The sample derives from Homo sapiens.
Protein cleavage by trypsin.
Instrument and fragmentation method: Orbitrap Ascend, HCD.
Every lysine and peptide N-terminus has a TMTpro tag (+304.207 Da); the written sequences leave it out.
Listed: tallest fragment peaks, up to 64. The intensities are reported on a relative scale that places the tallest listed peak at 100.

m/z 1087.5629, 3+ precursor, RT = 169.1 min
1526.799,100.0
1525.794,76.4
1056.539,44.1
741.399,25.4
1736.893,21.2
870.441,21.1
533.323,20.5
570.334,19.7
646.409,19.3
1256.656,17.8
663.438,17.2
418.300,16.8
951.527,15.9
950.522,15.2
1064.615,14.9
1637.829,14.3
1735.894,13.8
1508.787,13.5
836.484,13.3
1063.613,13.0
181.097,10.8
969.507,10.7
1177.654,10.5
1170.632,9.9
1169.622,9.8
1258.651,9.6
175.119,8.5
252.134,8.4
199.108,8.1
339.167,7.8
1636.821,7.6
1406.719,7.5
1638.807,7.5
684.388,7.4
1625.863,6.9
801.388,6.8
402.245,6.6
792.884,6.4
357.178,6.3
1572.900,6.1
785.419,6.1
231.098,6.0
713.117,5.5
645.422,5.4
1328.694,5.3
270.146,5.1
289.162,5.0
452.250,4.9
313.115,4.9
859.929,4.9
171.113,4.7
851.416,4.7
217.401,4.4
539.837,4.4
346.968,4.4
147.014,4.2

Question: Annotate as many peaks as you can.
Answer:
m/z 175.119: y1
m/z 289.162: y2
m/z 402.245: y3
m/z 570.334: y5
m/z 684.388: y6
m/z 741.399: y7
m/z 870.441: y8
m/z 969.507: y9
m/z 1056.539: y10
m/z 1169.622: y11
m/z 1256.656: y12
m/z 1525.794: y15
m/z 418.300: b1
m/z 533.323: b2
m/z 646.409: b3
m/z 836.484: b4
m/z 950.522: b5
m/z 1063.613: b6
m/z 1177.654: b7
m/z 1406.719: b9
m/z 1636.821: b11
m/z 1735.894: b12
m/z 1508.787: y15-NH3
m/z 1736.893: y17-NH3
m/z 171.113: int. PT-CO
m/z 181.097: int. PT-H2O
m/z 199.108: int. PT
m/z 231.098: int. TE
m/z 252.134: int. PTA-H2O
m/z 270.146: int. PTA
m/z 357.178: int. PTAS
m/z 951.527: b5 iso1
m/z 1064.615: b6 iso1
m/z 1170.632: y11 iso1
m/z 1526.799: y15 iso1
m/z 1637.829: b11 iso1

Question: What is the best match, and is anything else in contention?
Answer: {"LDLW(+3.99)NLNNDTEVPTASISVEGNPALNR": "high"}

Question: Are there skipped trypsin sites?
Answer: The peptide contains none.

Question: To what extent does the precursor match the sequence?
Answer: The error is +0.7 ppm relative to the theoretical m/z of 1087.5621.